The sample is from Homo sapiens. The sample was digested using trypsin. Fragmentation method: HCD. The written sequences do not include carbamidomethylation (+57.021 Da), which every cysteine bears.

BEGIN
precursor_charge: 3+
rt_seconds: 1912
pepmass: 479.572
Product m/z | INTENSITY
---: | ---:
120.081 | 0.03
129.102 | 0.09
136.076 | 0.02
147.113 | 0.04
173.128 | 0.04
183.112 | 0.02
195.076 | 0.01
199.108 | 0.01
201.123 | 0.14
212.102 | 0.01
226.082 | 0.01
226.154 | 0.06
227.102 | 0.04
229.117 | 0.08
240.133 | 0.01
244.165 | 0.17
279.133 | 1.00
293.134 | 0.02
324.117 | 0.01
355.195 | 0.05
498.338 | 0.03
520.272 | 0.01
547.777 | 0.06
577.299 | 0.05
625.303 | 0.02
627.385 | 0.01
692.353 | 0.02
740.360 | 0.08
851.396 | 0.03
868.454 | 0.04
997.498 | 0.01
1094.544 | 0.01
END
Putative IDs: {"VENPEKYGFEPK": "99%"}
Mods: none | Backbone bonds with an ion: 9 of 11 | Protein: Ubiquitin conjugation factor E4 B (UBE4B, O95155) | Organism: Homo sapiens | Order not fixed by the main ion series: V1-E2, F9-E10
Annotated peaks:
- 120.08: imm. F
- 129.10: y1-H2O+
- 136.08: imm. Y
- 147.11: y1+
- 201.12: a2+
- 226.15: y2-H2O+
- 229.12: b2+
- 244.17: y2+
- 355.20: y3-H2O+
- 520.27: y4+
- 547.78: y9++
- 577.30: y5+
- 740.36: y6+
- 868.45: y7+
- 997.50: y8+
- 1094.54: y9+